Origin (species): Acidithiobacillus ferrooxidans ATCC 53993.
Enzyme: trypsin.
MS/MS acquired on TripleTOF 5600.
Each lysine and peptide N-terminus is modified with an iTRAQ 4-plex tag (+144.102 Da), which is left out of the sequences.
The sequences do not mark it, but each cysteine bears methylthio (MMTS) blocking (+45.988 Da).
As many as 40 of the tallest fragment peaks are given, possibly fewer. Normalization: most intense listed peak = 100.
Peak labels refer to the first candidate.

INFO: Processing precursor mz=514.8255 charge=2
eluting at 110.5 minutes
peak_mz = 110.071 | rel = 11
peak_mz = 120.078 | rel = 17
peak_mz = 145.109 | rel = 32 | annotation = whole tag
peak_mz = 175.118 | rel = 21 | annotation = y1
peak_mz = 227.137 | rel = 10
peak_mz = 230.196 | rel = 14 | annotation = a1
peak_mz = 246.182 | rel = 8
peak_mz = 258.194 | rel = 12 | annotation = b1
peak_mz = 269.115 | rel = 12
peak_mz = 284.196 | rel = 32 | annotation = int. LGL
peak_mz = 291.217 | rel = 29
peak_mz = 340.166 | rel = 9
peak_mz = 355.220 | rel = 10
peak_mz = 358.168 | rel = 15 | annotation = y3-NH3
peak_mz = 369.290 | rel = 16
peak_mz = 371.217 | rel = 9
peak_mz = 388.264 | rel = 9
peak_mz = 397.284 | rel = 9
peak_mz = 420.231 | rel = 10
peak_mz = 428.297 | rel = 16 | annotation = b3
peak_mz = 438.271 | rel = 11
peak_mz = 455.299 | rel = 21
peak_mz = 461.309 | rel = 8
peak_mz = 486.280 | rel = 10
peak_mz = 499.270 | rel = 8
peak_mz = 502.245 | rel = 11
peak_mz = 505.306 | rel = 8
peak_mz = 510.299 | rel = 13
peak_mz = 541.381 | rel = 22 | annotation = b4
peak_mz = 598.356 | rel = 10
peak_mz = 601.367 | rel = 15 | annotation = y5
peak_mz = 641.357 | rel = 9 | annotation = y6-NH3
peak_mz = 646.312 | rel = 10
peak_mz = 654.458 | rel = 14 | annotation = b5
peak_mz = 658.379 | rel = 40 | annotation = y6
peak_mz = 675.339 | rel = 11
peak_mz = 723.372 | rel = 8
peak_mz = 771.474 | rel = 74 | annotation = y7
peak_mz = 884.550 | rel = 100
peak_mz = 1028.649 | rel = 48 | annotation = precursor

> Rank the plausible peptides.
{"LLGLLAER": "99%"}